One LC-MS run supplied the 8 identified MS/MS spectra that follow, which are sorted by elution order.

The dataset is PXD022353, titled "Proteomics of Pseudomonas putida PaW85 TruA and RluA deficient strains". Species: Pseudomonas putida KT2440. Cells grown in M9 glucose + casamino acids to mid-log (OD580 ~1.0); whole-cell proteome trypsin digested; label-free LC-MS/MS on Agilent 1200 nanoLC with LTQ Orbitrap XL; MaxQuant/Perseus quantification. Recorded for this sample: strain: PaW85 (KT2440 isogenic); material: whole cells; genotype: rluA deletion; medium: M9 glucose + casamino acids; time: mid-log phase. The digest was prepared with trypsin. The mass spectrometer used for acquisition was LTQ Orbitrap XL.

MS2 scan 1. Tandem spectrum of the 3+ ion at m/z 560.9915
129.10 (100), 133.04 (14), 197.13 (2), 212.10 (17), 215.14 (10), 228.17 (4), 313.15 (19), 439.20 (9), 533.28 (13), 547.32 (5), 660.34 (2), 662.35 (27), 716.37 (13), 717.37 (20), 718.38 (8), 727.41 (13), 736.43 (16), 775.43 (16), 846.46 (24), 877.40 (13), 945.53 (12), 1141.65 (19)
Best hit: VKPNTPVVAIDTNGKK
Confidence in the match: very likely, 90%
Monoisotopic mass: 1679.9570 Da | Mass error: -2.6 ppm | Observed mass: 1679.953 Da
Explained peaks: y1-H2O 129.10 | b2 228.17 | int(PNT) 313.15 | y5 547.32 | y6 662.35 | y14++ 727.41 | b7 736.43 | y7 775.43 | y8 846.46 | y9 945.53 | y11 1141.65

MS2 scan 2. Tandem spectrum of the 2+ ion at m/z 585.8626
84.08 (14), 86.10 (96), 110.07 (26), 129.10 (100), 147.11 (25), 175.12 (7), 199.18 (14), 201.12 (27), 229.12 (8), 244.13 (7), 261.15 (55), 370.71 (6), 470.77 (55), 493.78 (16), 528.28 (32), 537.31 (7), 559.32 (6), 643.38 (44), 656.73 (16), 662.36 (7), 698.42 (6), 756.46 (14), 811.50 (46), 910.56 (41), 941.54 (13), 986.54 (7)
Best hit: VLRSEILVNK
Confidence in the match: very likely, 90%
Monoisotopic mass: 1169.7132 Da | Mass error: -2.2 ppm | Observed mass: 1169.711 Da
Explained peaks: Imm-K-NH3 84.08 | Imm-L/I 86.10 | y1-H2O 129.10 | y1 147.11 | y2-NH3 244.13 | y2 261.15 | b6 698.42 | b7 811.50 | b8 910.56 | y8-NH3 941.54

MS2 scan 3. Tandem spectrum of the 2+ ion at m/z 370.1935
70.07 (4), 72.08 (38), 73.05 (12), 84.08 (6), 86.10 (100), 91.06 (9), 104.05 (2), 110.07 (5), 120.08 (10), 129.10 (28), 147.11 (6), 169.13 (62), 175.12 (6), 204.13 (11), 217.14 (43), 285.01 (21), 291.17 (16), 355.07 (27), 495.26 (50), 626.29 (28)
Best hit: LMGFSGK
Confidence in the match: near certain, 99%
Monoisotopic mass: 738.3734 Da | Mass error: -1.3 ppm | Observed mass: 738.372 Da
Explained peaks: Imm-K-NH3 84.08 | Imm-L/I 86.10 | Imm-M 104.05 | Imm-F 120.08 | y1-H2O 129.10 | y1 147.11 | y2 204.13 | a2 217.14 | y3 291.17 | y5 495.26 | y6 626.29

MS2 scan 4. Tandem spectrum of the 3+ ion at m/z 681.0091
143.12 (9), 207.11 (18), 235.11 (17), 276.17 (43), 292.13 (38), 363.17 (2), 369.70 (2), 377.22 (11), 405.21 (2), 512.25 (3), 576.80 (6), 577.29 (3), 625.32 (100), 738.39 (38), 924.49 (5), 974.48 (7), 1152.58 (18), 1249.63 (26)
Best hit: AYGIASTGAPPMSVPHLDTR
Confidence in the match: very likely, 90%
Monoisotopic mass: 2040.0099 Da | Mass error: -2.1 ppm | Observed mass: 2040.005 Da
Explained peaks: a2 207.11 | b2 235.11 | y2 276.17 | b3 292.13 | y6++ 369.70 | a4 377.22 | b4 405.21 | int(PPMSV) 512.25 | y10++ 576.80 | y11++ 625.32 | y6 738.39 | y8 924.49 | y10 1152.58 | y11 1249.63

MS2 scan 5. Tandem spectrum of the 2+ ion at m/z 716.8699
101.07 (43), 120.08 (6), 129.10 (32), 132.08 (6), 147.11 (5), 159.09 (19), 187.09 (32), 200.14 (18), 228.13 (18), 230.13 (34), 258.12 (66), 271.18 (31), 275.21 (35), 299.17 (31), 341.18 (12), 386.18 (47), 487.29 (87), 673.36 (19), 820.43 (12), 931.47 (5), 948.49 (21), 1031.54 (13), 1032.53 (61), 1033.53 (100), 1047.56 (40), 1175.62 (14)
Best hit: AWQVQFWPDKK
Confidence in the match: near certain, 99%
Monoisotopic mass: 1431.7299 Da | Mass error: -3.3 ppm | Observed mass: 1431.725 Da
Explained peaks: Imm-Q 101.07 | Imm-F 120.08 | y1-H2O 129.10 | y1 147.11 | Imm-W 159.09 | int(QV-CO) 200.14 | int(QV) 228.13 | a2 230.13 | b2 258.12 | y2 275.21 | int(PDK) 341.18 | b3 386.18 | y4 487.29 | y5 673.36 | y6 820.43 | y7-NH3 931.47 | y7 948.49 | y8 1047.56 | y9 1175.62

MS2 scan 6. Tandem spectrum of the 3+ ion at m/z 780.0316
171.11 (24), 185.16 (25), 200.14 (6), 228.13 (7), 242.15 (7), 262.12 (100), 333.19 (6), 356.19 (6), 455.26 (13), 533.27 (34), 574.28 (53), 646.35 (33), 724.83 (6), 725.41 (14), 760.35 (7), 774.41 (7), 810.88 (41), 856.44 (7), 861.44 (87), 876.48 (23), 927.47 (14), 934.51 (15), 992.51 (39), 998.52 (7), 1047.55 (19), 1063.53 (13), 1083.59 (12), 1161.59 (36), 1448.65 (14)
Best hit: FNIEDVTAGDDYAAMHQALTR
Confidence in the match: very likely, 90%
Monoisotopic mass: 2337.0696 Da | Mass error: +1.5 ppm | Observed mass: 2337.073 Da
Explained peaks: b2 262.12 | y13++ 724.83 | y6 725.41 | y14++ 760.35 | y15++ 810.88 | y7 856.44 | y8 927.47 | y9 998.52 | y10 1161.59 | y13 1448.65

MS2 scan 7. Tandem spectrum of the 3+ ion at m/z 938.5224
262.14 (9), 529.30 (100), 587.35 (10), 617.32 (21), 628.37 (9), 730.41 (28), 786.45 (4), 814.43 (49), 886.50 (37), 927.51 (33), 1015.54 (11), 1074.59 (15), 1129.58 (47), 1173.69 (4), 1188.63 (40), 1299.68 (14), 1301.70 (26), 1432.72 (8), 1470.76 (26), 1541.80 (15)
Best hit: SIGHDLKPVLIVAGNGLNEGVIAELER
Confidence in the match: very likely, 90%
Monoisotopic mass: 2812.5447 Da | Mass error: +0.2 ppm | Observed mass: 2812.545 Da
Explained peaks: b11++ 587.35 | y5 617.32 | b12-NH3++ 628.37 | y6 730.41 | b16++ 786.45 | y8 886.50 | y9 1015.54 | y10 1129.58 | b11 1173.69 | y12 1299.68 | y14 1470.76 | y15 1541.80

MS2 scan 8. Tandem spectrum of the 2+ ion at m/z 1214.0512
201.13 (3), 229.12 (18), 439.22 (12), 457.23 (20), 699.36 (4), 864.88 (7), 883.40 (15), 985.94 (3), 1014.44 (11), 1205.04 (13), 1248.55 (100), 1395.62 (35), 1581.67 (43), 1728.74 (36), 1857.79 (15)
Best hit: EVLDLEFGEFPHMTFEEAMR
Confidence in the match: very likely, 90%
Monoisotopic mass: 2426.0923 Da | Mass error: -1.8 ppm | Observed mass: 2426.088 Da
Explained peaks: b4-H2O 439.22 | b4 457.23 | b6 699.36 | y14++ 864.88 | y7 883.40 | y16++ 985.94 | y8 1014.44 | prec-H2O++ 1205.04 | y10 1248.55 | y11 1395.62 | y13 1581.67 | y14 1728.74 | y15 1857.79